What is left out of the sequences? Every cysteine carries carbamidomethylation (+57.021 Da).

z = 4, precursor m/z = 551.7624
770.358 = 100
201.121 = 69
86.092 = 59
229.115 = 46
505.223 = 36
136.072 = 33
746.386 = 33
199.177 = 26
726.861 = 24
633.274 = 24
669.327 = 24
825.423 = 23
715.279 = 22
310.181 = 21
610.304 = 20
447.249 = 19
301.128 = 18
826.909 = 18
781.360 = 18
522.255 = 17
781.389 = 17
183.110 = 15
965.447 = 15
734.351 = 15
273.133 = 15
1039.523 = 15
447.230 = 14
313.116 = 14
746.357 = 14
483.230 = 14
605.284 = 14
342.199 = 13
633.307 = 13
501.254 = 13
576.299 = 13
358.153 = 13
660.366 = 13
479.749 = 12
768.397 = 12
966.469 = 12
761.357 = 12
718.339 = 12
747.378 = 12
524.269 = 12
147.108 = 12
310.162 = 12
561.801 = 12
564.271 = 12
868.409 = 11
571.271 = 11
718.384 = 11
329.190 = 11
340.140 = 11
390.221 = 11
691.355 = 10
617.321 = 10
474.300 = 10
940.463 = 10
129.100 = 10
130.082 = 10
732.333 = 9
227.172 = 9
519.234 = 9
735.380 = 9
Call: HYGFQLYQSDPSGNYGGWK
Reliability: high, 99%
Competing matches: none in contention
Modifications: none | Monoisotopic mass: 2202.9759 Da | Precursor neutral mass: 2203.020 Da | Order taken from the database: H1-Y2, Y7-D10, G13-N14, G16-K19
Fragment assignments:
770.358 = 100 ?
201.121 = 69 ?
86.092 = 59 ?
229.115 = 46 ?
505.223 = 36 b4
136.072 = 33 ?
746.386 = 33 ?
199.177 = 26 ?
726.861 = 24 ?
633.274 = 24 b5
669.327 = 24 ?
825.423 = 23 ?
715.279 = 22 ?
310.181 = 21 ?
610.304 = 20 y5
447.249 = 19 ?
301.128 = 18 b2
826.909 = 18 ?
781.360 = 18 y7
522.255 = 17 ?
781.389 = 17 ?
183.110 = 15 ?
965.447 = 15 y9
734.351 = 15 ?
273.133 = 15 a2
1039.523 = 15 ?
447.230 = 14 y4
313.116 = 14 ?
746.357 = 14 b6
483.230 = 14 y9²⁺
605.284 = 14 a5
342.199 = 13 ?
633.307 = 13 ?
501.254 = 13 ?
576.299 = 13 ?
358.153 = 13 b3
660.366 = 13 ?
479.749 = 12 ?
768.397 = 12 ?
966.469 = 12 ?
761.357 = 12 ?
718.339 = 12 ?
747.378 = 12 ?
524.269 = 12 ?
147.108 = 12 ?
310.162 = 12 ?
561.801 = 12 ?
564.271 = 12 ?
868.409 = 11 y8
571.271 = 11 ?
718.384 = 11 ?
329.190 = 11 ?
340.140 = 11 b3-H2O
390.221 = 11 ?
691.355 = 10 ?
617.321 = 10 ?
474.300 = 10 ?
940.463 = 10 ?
129.100 = 10 ?
130.082 = 10 ?
732.333 = 9 ?
227.172 = 9 ?
519.234 = 9 ?
735.380 = 9 ?

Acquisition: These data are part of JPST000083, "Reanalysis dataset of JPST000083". The sample derives from Homo sapiens. Proteins were digested with trypsin. Note that the instrument was TripleTOF 5600.